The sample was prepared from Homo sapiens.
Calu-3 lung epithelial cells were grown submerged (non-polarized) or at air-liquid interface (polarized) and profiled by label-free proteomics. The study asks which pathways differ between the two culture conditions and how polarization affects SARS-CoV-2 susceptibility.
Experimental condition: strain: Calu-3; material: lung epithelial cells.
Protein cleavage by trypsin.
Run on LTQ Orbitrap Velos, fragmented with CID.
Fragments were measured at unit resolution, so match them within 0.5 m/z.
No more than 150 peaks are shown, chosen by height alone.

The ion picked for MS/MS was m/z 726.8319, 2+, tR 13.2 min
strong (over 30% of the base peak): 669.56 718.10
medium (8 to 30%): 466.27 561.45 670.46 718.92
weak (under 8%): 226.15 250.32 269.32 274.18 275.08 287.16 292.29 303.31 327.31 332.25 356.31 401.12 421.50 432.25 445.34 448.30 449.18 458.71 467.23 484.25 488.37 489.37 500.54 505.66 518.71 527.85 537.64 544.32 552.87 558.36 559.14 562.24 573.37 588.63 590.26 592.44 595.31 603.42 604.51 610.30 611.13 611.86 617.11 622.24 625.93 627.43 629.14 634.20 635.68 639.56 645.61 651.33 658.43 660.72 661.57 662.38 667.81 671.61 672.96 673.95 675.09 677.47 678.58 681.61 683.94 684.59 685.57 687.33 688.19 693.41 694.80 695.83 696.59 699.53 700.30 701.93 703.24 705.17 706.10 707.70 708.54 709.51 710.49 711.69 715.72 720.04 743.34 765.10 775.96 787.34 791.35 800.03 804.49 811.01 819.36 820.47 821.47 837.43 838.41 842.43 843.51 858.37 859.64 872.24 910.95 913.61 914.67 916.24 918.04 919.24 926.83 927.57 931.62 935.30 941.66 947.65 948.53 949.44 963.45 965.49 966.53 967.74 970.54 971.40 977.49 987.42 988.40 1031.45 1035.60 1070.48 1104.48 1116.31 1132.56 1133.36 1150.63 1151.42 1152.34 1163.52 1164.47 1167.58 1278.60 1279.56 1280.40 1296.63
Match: DSERQNQEYQR
Conf.: very strong
Formula: C57H89N21O24 | Calculated mass: 1451.6389 Da | Error: +7.1 ppm | Explained intensity: 53% | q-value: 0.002 | Taxon: Homo sapiens | Observed mass: 1451.649 Da | Termini: one end was not made by the enzyme | Residues the ladder does not order: S2-E3, N6-Q7
Identified fragments: y3 (466.27), y4 (595.31), y6 (837.43), y7 (965.49), y8^2 (561.45), y10^2 (669.56), b4 (488.37), b8 (987.42), b9 (1150.63), b10 (1278.60), b8-17 (970.54), precursor-18^2 (718.10), y3 iso1 (467.23), b4 iso1 (489.37), y6 iso1 (838.41), y7 iso1 (966.53), b8-17 iso1 (971.40), b8 iso1 (988.40), b10 iso1 (1279.56)